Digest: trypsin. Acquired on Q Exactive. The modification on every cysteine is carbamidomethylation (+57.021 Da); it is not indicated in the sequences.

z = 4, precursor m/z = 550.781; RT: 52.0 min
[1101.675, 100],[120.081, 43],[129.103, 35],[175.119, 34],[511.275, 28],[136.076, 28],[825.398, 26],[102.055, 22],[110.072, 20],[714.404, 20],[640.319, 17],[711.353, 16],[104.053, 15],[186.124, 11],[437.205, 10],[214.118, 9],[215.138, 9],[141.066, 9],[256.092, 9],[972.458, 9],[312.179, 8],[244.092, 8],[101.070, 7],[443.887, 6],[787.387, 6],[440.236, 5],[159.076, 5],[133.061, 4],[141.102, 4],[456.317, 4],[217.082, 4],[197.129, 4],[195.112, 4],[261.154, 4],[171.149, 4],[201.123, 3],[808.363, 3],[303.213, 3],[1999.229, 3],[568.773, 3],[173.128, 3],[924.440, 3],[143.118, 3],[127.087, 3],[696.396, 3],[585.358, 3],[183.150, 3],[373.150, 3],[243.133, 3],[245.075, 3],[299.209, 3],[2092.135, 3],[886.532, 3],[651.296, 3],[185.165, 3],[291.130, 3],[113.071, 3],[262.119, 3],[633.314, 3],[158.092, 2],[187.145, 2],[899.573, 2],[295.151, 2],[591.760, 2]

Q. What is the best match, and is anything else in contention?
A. KTLLEEIGTDQFNAEAQHR
P(correct): 99%
Close rivals: n/a

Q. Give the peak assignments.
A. 101.070 (Imm-Q); 102.055 (Imm-E); 110.072 (Imm-H); 120.081 (Imm-F); 158.092 (y1-17); 175.119 (y1); 295.151 (y2-17); 312.179 (y2); 440.236 (y3); 456.317 (b4); 511.275 (y4); 585.358 (b5); 640.319 (y5); 696.396 (b6-18); 711.353 (y6); 714.404 (b6); 808.363 (y14^2); 825.398 (y7); 972.458 (y8)

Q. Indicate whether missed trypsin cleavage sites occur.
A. Missed sites: 1, after K1.